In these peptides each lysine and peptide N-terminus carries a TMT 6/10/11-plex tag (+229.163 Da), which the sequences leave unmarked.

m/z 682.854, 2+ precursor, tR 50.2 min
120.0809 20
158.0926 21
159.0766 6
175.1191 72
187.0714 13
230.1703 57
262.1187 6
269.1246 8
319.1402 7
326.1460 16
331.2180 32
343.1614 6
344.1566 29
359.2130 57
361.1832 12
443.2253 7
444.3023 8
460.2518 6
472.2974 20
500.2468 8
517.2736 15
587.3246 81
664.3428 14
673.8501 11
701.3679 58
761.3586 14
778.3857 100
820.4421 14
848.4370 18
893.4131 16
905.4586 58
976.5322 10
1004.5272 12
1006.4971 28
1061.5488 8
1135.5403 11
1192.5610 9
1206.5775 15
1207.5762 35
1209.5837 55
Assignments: 120.0809 -> F immonium | 158.0926 -> y1-NH3+ | 159.0766 -> internal GE-CO | 175.1191 -> y1+ | 187.0714 -> internal GE | 230.1703 -> cleaved tag | 262.1187 -> internal NF | 319.1402 -> internal NFG | 331.2180 -> a1+ | 343.1614 -> internal LDN | 344.1566 -> y3-NH3+ | 359.2130 -> b1+ | 361.1832 -> y3+ | 443.2253 -> y4-NH3+ | 444.3023 -> a2+ | 460.2518 -> y4+ | 472.2974 -> b2+ | 500.2468 -> y5-NH3+ | 517.2736 -> y5+ | 587.3246 -> b3+ | 664.3428 -> y6+ | 673.8501 -> precursor-H2O++ | 701.3679 -> b4+ | 761.3586 -> y7-NH3+ | 778.3857 -> y7+ | 820.4421 -> a5+ | 848.4370 -> b5+ | 893.4131 -> y8+ | 905.4586 -> b6+ | 976.5322 -> a7+ | 1004.5272 -> b7+ | 1006.4971 -> y9+ | 1061.5488 -> b8+
Assignment: ELDNFGVGER [near certain, 99%]
Mods: only the fixed ones; Source protein: RE74917p (tobi, Q9VBR6); Location: 161-170; Taxon: Drosophila melanogaster; Observed mass: 1363.693 Da; Order taken from the database: none

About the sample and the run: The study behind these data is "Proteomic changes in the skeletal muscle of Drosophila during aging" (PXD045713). Source organism: Drosophila melanogaster. Sample conditions: run type: fraction series; strain: w1118; material: thorax (skeletal muscle), male; mixed conditions: age 1 week and 8 weeks; fraction: 6. Proteins were digested with trypsin. MS instrument: Orbitrap Fusion | fragmentation: HCD.